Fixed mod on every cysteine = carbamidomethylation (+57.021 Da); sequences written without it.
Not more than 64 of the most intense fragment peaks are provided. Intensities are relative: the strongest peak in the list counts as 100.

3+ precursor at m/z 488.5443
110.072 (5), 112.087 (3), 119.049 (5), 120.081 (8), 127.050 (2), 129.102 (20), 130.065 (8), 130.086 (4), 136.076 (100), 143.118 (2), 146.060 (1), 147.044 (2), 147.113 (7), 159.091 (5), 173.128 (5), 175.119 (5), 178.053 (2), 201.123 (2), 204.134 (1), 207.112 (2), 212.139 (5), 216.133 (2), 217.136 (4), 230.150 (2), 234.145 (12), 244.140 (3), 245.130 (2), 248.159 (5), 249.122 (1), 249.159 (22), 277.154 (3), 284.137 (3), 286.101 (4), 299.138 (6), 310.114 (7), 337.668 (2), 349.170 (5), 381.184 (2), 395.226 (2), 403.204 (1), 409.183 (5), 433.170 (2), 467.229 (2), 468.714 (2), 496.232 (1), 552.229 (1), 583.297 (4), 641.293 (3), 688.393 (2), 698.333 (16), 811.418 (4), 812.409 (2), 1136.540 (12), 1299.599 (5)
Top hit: GDHVWDGNSFDSK
P(correct): 0.99
Other possibilities: none close
Calculated mass: 1462.6113 Da | Intensity explained: 23% | Backbone bonds with an ion: 5 of 12 | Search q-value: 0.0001 | Species: Homo sapiens | Precursor neutral mass: 1462.611 Da
Explained peaks:
m/z 147.11: y(1)
m/z 234.15: y(2)
m/z 349.17: y(3)
m/z 310.11: b(3)
m/z 409.18: b(4)
m/z 129.10: y(1)-H2O
m/z 130.09: y(1)-NH3
m/z 216.13: y(2)-H2O
m/z 110.07: immonium H
m/z 120.08: immonium F
m/z 159.09: immonium W

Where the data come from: The sample is from Homo sapiens. Experimental condition: material: cerebrospinal fluid. The sample was digested using trypsin. The mass spectrometer was Q Exactive. Charge deconvolution was applied to those fragments whose charge was readable.